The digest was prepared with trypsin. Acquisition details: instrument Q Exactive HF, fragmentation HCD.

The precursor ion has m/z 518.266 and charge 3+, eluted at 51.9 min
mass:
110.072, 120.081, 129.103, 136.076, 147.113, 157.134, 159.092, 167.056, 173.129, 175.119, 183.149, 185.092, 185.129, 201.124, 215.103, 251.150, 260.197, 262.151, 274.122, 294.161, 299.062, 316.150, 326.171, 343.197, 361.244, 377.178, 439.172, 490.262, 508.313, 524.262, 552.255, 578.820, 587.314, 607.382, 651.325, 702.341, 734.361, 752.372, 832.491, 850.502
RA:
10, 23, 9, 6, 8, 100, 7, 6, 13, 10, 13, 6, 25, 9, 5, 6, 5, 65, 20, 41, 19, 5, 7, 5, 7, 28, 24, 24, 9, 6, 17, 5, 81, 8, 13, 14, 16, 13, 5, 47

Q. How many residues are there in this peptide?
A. 13 residues.

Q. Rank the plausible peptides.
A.
1. WDHLVTVDPLDSR, 99%

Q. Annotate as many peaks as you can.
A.
* 110.07 = imm H
* 159.09 = imm W
* 173.13 = internal VT-CO
* 175.12 = y1
* 201.12 = internal VT
* 215.10 = internal VD
* 251.15 = internal HL
* 262.15 = y2
* 274.12 = a2
* 294.16 = y5++
* 316.15 = internal TVD
* 326.17 = internal DPL
* 377.18 = y3
* 439.17 = b3
* 490.26 = y4
* 524.26 = a4
* 552.26 = b4
* 587.31 = y5
* 651.33 = b5
* 702.34 = y6
* 734.36 = b6-H2O
* 752.37 = b6

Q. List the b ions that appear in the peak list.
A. b3, b4, b5 and b6.

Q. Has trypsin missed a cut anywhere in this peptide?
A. The peptide contains none.

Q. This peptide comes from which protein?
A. glycogenin glucosyltransferase (LOC116291870, A0A6P8HJB6, Actinia tenebrosa), residues 60 to 72.